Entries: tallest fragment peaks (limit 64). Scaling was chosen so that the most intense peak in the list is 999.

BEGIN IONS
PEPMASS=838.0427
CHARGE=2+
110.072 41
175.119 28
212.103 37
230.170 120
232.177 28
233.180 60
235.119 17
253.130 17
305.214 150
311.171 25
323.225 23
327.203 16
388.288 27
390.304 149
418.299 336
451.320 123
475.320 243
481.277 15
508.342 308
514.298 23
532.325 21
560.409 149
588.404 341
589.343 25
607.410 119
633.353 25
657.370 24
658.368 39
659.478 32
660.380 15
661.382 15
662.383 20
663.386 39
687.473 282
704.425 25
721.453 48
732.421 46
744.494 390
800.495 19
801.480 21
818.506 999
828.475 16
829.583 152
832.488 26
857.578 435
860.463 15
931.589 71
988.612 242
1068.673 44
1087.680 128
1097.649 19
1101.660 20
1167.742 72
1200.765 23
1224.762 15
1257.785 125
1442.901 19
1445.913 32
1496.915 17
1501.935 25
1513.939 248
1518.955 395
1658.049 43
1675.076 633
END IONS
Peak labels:
m/z 212.103: internal PN
m/z 305.214: tag ion
m/z 311.171: internal PNV
m/z 327.203: internal GIVG
m/z 390.304: a1
m/z 418.299: b1
m/z 451.320: y1
m/z 475.320: b2
m/z 508.342: y2
m/z 560.409: a3
m/z 588.404: b3
m/z 607.410: y3
m/z 659.478: a4
m/z 687.473: b4
m/z 704.425: y4-NH3
m/z 721.453: y4
m/z 744.494: b5
m/z 801.480: y5-NH3
m/z 818.506: y5
m/z 829.583: a6
m/z 857.578: b6
m/z 931.589: y6
m/z 988.612: y7
m/z 1068.673: b8
m/z 1087.680: y8
m/z 1167.742: b9
m/z 1200.765: y9
m/z 1224.762: b10
m/z 1257.785: y10
m/z 1675.076: prec
Match: [TMTpro]-IGIVGLPNVGK[TMTpro] (almost certain, 99%)
Error: +1.1 ppm | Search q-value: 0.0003 | Source protein: Obg-like ATPase 1 (OLA1, A0A9F2QYY7)

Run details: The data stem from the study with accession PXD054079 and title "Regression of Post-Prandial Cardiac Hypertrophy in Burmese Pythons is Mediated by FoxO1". Sample from Python bivittatus. Sample details: material: heart ventricle tissue; mixed: pooled feeding timepoints (TMT multiplex). The peptides result from digestion with trypsin. What were the spectra measured on? Q Exactive HF-X. Processing: isotope clusters collapsed and converted to charge 1; other peaks left as measured.